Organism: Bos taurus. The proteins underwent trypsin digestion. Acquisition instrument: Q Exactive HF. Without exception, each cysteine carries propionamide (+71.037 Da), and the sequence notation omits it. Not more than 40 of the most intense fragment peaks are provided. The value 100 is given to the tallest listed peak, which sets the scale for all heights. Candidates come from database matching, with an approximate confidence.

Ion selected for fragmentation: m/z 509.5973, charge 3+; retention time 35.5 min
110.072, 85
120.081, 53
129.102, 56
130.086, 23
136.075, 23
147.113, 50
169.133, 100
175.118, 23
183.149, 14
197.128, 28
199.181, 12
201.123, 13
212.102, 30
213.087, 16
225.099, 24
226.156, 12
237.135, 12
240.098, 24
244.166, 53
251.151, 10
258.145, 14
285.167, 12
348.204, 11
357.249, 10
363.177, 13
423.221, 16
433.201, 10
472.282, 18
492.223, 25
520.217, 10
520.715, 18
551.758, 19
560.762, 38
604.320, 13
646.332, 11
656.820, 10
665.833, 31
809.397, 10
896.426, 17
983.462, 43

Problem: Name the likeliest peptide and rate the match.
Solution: PVPLHSSYCSPLR
P(correct): 99%
Lower-ranked matches: none

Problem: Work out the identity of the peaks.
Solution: 110.072: imm H | 136.075: imm Y | 169.133: a2 | 175.118: y1 | 197.128: b2 | 225.099: internal HS | 251.151: internal LH | 348.204: internal PLH | 472.282: y4 | 551.758: y9-H2O++ | 560.762: y9++ | 646.332: y5 | 656.820: y11-H2O++ | 665.833: y11++ | 809.397: y6 | 896.426: y7 | 983.462: y8

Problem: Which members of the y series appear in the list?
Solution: y1, y4, y5, y6, y7, y8, y9 and y11.